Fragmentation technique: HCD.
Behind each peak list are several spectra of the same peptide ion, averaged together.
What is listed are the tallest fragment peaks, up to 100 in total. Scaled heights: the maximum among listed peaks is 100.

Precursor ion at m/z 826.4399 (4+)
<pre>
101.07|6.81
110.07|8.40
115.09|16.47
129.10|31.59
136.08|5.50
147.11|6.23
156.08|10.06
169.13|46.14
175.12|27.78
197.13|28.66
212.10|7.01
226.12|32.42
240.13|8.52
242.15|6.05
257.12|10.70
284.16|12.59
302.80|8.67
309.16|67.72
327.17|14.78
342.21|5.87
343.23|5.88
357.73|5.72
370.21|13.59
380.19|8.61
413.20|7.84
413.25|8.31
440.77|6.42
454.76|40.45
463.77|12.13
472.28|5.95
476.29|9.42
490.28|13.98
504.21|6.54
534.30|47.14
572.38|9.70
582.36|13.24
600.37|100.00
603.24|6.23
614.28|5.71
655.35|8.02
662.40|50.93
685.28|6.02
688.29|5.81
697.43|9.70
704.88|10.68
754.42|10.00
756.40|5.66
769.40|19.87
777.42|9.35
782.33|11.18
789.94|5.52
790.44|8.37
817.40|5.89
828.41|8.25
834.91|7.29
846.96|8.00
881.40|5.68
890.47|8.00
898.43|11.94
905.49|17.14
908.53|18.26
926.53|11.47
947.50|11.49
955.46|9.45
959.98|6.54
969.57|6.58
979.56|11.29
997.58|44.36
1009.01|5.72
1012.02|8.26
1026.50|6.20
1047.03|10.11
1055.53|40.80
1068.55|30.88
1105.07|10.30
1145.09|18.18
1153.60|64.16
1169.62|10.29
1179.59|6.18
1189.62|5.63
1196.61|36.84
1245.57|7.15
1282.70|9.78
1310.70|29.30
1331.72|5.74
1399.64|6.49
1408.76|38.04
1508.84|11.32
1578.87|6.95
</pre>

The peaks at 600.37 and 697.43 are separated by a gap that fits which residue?
Observed difference: 97.06. Matching residue: proline (P). Residue mass: 97.05.

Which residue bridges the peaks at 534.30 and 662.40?
The gap amounts to 128.10; the matching residue is lysine (K) at residue mass 128.09.

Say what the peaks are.
mz,ion
175.12,y1 +R
534.30,y4 +PYV
662.40,y5 +K
777.42,y6 +D
905.49,y7 +Q
1068.55,y8 +Y
1196.61,y9 +Q
655.35,y10^2 +I
1408.76,y11 +V
704.88,y11^2
754.42,y12^2 +V
1578.87,y13 +A
789.94,y13^2
846.96,y14^2 +N
890.47,y15^2 +S
947.50,y16^2 +N
1012.02,y17^2 +E
1055.53,y18^2 +S
1105.07,y19^2 +V
1153.60,y20^2 +P
769.40,y20^3
343.23,b3 +KLT
600.37,b6 +SGL
697.43,b7 +P
413.25,b8^2 +Q
926.53,b9 +T
463.77,b9^2
1179.59,y9-NH3
1047.03,y18-NH3^2
1145.09,y20-NH3^2
582.36,b6-H2O
908.53,b9-H2O
454.76,b9-H2O^2
979.56,b10-H2O
490.28,b10-H2O^2
572.38,a6
169.13,int(PV-CO)
197.13,int(PV)
226.12,int(PQ)
242.15,int(IQ)
284.16,int(PVS)
309.16,int(PQT-H2O)
327.17,int(PQT)
413.20,int(PVSE)
614.28,int(PVSENS)
101.07,Q immonium
136.08,Y immonium
790.44,y13^2 isotope

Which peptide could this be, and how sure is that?
KLTSGLPQTAPVSENSNAVVIQYQDKPYVR 0.99

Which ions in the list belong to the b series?
b3, b6, b7, b8 and b9.

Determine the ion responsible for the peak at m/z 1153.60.
The ion at m/z 1153.60 is y20^2, corresponding to the last 20 residues (PVSENSNAVVIQYQDKPYVR), charge 2+.

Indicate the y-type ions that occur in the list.
y1, y4, y5, y6, y7, y8, y9, y10, y11, y12, y13, y14, y15, y16, y17, y18, y19 and y20.

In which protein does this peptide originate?
Cellulose biosynthesis protein BcsG (bcsG, P37659), residues 519 to 548.